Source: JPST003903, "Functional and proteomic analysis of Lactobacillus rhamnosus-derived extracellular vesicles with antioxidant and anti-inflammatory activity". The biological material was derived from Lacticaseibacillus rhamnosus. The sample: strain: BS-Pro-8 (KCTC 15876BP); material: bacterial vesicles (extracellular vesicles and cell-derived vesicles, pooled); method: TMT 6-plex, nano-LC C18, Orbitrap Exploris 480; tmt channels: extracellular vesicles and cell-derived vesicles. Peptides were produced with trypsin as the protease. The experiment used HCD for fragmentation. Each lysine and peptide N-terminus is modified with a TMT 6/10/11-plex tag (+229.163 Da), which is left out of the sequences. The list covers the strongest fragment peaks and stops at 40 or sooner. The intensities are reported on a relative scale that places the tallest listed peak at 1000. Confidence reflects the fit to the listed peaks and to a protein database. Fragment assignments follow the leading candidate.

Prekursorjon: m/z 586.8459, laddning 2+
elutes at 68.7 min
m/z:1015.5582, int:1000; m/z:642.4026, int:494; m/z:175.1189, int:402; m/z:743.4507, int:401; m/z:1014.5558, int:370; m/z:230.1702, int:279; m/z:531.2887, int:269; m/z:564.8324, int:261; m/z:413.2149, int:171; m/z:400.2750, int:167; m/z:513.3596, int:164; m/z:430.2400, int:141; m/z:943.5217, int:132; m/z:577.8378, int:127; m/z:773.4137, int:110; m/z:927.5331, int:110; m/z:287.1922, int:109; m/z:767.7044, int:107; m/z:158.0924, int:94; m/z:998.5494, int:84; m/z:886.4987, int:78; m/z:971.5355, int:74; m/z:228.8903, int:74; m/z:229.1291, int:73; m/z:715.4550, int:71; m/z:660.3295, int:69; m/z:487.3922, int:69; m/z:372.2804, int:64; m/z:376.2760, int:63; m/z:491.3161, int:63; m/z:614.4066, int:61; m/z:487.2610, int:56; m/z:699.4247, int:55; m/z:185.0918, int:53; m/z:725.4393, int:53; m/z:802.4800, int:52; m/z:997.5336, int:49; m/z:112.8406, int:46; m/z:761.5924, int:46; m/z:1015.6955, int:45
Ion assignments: 175.1189: y1 +R, 430.2400: y4 +PSA, 531.2887: y5 +T, 660.3295: y6 +E, 773.4137: y7 +L, 886.4987: y8 +L, 287.1922: b1 +G, 400.2750: b2 +L, 513.3596: b3 +L, 642.4026: b4 +E, 743.4507: b5 +T, 927.5331: b7 +PS, 158.0924: y1-NH3, 229.1291: y2-NH3, 413.2149: y4-NH3, 725.4393: b5-H2O, 372.2804: a2, 614.4066: a4, 715.4550: a5, 577.8378: parent-H2O++, 185.0918: int(PS), 230.1702: cleaved tag
Peptide candidates:
#1 GLLETPSAR (confidence 99%)
Molecular formula: C48[13C]4H90N13[15N]O16
Theoretical neutral mass: 1171.6764 Da
Precursor error: +0.7 ppm
Share of listed intensity explained: 57%
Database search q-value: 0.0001
Measured neutral mass: 1171.677 Da